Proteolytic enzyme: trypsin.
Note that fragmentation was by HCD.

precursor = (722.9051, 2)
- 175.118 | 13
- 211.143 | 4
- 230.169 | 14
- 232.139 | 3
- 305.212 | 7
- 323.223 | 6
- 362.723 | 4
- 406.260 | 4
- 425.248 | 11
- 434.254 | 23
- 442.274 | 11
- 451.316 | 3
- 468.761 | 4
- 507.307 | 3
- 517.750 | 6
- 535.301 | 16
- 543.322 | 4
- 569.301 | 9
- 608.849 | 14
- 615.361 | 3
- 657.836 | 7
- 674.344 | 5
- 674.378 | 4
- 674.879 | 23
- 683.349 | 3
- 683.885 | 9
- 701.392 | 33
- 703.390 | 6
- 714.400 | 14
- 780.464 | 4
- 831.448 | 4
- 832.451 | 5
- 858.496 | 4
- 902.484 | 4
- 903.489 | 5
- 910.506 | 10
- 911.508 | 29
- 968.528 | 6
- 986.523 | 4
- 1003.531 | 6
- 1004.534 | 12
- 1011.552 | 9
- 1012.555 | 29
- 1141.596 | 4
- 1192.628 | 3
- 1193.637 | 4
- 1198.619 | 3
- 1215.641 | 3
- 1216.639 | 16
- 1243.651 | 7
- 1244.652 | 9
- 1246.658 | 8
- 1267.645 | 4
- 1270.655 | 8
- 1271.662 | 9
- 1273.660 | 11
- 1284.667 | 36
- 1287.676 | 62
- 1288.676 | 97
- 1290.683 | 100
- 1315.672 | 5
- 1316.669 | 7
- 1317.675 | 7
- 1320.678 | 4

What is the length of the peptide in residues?
Residue count: 11.

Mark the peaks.
175.118 [y1 +R] | 232.139 [y2 +G] | 442.274 [y4 +PL] | 543.322 [y5 +T] | 910.506 [y9] | 1011.552 [y10 +T] | 434.254 [b1 +(tmtpro)-E] | 535.301 [b2 +T] | 703.390 [b4 +PA] | 831.448 [b5 +Q] | 902.484 [b6 +A] | 1003.531 [b7 +T] | 425.248 [y4-NH3] | 406.260 [a1] | 507.307 [a2] | 305.212 [cleaved tag]

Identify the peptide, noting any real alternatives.
(tmtpro)-ETPAQATPLGR
Probability: 0.99
Could also be: n/a

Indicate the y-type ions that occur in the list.
y1, y2, y4, y5, y9 and y10.